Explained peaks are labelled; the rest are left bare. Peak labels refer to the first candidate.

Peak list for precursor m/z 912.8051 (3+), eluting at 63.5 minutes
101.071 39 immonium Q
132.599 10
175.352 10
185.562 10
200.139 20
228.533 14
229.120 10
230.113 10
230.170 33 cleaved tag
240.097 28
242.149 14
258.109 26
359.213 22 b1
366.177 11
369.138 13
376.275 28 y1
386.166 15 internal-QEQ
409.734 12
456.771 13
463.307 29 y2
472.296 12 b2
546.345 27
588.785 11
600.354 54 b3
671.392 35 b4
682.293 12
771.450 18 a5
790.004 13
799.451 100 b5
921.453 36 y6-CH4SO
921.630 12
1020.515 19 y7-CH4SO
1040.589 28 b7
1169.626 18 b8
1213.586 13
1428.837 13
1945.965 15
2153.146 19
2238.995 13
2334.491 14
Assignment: [TMT6plex]-ELQAQLQEQQVQVEM[Oxidation]DMSK[TMT6plex] (65%); else [TMT6plex]-ELQAQLQEQQVQVEMDM[Oxidation]SK[TMT6plex] (35%)
The site of the modification is ambiguous.
Protein match: Desmin (DES, G1SEF9)
Residues: 292-310

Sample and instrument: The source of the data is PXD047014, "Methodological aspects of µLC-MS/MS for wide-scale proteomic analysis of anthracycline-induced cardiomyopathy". Organism: Oryctolagus cuniculus. The sample: strain: New Zealand White; material: left ventricular myocardium; tmt channels: daunorubicin-treated and saline control, 3 animals each. The digestion used trypsin. Setup: Q Exactive, HCD.